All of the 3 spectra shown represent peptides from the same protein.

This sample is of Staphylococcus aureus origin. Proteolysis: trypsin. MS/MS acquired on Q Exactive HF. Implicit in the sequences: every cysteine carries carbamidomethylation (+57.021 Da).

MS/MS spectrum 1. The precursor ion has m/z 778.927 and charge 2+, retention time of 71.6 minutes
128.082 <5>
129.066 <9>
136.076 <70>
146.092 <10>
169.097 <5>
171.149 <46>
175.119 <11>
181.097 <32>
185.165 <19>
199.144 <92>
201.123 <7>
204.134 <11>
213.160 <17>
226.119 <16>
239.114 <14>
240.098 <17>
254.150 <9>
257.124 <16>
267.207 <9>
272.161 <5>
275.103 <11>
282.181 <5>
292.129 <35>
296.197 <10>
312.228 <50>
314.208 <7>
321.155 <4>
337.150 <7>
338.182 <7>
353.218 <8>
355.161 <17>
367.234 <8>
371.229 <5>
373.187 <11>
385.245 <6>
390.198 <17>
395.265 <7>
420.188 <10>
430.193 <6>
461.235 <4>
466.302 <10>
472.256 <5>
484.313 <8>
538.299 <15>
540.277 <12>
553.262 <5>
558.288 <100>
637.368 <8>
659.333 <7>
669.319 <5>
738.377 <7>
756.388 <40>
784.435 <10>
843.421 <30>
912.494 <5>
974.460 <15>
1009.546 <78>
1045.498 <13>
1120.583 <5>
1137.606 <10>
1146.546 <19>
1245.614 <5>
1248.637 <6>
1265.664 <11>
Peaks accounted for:
204.134 y2
390.198 y4
461.235 y5
558.288 y6
659.333 y7
756.388 y8
843.421 y9
974.460 y10
1045.498 y11
1146.546 y12
1245.614 y13
199.144 b2
312.228 b3
540.277 y6-H2O
738.377 y8-H2O
171.149 a2
129.066 AG internal
169.097 PA internal
185.165 VL-CO internal
201.123 VT internal
213.160 VL internal
226.119 PAG internal
254.150 VTA-H2O internal
272.161 VTA internal
296.197 LVT-H2O internal
314.208 LVT internal
355.161 PAGE internal
385.245 LVTA internal
553.262 PTPAGE internal
Leading candidate: VVLVTAMSPTPAGEGK - probable, 90%

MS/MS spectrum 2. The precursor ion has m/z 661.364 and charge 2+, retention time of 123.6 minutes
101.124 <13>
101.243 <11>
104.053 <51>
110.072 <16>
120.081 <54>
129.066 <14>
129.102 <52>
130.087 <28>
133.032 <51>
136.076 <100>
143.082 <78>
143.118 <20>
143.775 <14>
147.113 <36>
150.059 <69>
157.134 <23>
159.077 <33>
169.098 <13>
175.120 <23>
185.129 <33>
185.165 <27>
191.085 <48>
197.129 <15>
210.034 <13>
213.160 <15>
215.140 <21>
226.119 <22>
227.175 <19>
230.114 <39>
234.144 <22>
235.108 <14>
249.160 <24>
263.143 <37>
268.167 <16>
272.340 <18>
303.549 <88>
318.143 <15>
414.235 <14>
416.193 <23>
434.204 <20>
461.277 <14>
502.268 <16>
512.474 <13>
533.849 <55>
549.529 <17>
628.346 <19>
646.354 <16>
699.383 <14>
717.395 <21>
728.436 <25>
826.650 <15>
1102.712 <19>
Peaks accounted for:
150.059 y1
263.143 y2
159.077 b2
230.114 b3
434.204 b5
646.354 b7
717.395 b8
416.193 b5-H2O
628.346 b7-H2O
699.383 b8-H2O
104.053 M immonium
120.081 F immonium
Leading candidate: TGAGFIVALTGAIM - confident, 99%

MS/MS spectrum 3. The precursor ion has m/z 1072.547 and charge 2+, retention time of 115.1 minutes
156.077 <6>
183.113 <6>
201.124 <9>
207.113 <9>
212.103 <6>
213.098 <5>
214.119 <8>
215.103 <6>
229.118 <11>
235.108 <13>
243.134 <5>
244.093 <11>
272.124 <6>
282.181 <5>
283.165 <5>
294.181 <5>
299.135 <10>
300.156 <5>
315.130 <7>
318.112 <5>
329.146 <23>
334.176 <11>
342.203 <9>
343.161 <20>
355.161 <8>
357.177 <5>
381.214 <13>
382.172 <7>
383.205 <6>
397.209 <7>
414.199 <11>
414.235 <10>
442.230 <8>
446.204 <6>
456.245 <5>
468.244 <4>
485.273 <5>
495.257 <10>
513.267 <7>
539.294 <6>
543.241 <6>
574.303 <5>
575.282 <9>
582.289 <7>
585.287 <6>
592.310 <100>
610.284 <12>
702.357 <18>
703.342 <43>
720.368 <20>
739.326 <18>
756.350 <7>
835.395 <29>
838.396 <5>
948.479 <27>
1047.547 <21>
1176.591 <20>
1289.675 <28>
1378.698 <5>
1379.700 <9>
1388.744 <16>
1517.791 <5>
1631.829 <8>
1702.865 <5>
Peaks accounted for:
294.181 y2
381.214 y3
495.257 y4
592.310 y5
720.368 y6
835.395 y7
948.479 y8
1047.547 y9
1176.591 y10
1289.675 y11
1388.744 y12
1517.791 y13
1631.829 y14
1702.865 y15
214.119 b3
329.146 b4
442.230 b5
513.267 b6
756.350 b8
574.303 y5-H2O
575.282 y5-NH3
702.357 y6-H2O
703.342 y6-NH3
610.284 b7-NH3
739.326 b8-NH3
838.396 b9-NH3
414.235 a5
485.273 a6
201.124 DL-CO internal
207.113 SF-CO internal
212.103 PN internal
215.103 VD internal
229.118 DL internal
235.108 SF internal
243.134 LE internal
244.093 NE internal
272.124 GVD internal
299.135 PNS internal
300.156 DLA internal
315.130 ANE internal
342.203 EVL internal
343.161 NEV internal
357.177 IDQ internal
414.199 DLAN internal
446.204 PNSF internal
456.245 NEVL internal
Leading candidate: GGVDLANEVLEVIDQPNSFK - confident, 99%

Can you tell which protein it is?
Formate--tetrahydrofolate ligase (fhs, Q99TD2).

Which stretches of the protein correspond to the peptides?
VVLVTAMSPTPAGEGK (56-71), GGVDLANEVLEVIDQPNSFK (415-434), TGAGFIVALTGAIM (516-529).

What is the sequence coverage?
Of the 555 residues in the protein, the peptides cover 50, or 9%.